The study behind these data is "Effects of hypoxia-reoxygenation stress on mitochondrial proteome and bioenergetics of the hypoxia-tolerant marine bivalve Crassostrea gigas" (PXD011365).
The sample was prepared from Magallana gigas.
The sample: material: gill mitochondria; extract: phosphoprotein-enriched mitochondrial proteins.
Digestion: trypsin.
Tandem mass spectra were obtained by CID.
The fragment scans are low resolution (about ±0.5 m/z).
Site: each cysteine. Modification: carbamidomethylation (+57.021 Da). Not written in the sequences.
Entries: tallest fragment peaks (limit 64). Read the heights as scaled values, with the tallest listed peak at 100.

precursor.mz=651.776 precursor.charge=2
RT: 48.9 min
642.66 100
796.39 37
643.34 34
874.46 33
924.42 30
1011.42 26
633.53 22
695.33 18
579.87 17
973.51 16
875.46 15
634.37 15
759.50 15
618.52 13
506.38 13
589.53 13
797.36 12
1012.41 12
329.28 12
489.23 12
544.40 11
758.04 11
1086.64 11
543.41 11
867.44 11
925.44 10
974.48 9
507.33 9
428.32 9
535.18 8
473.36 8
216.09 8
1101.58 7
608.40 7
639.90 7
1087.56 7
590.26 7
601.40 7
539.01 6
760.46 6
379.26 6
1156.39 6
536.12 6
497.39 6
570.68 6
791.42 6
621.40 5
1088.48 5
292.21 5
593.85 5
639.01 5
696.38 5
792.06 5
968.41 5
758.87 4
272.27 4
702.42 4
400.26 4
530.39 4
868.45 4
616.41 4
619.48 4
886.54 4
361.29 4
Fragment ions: 535.18 y_4, 695.33 y_5 +C, 796.39 y_6 +T, 867.44 y_7 +A, 924.42 y_8 +G, 1011.42 y_9 +S, 506.38 y_9²⁺, 579.87 y_10²⁺ +F, 292.21 b_3 +SGF, 379.26 b_4 +S, 1156.39 b_11, 361.29 b_4-H2O, 489.23 b_6-H2O, 590.26 b_7-H2O, 642.66 precursor-H2O²⁺, 696.38 y_5 iso1, 797.36 y_6 iso1, 868.45 y_7 iso1, 925.44 y_8 iso1, 1012.41 y_9 iso1
Candidate peptides:
1. SGFSGATCDCLK | 0.99
Chemical formula: C52H83N15O20S2
Share of listed intensity explained: 45%
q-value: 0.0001
Neutral mass: 1301.537 Da
Residues the ladder does not order: S1-G2, D9-L11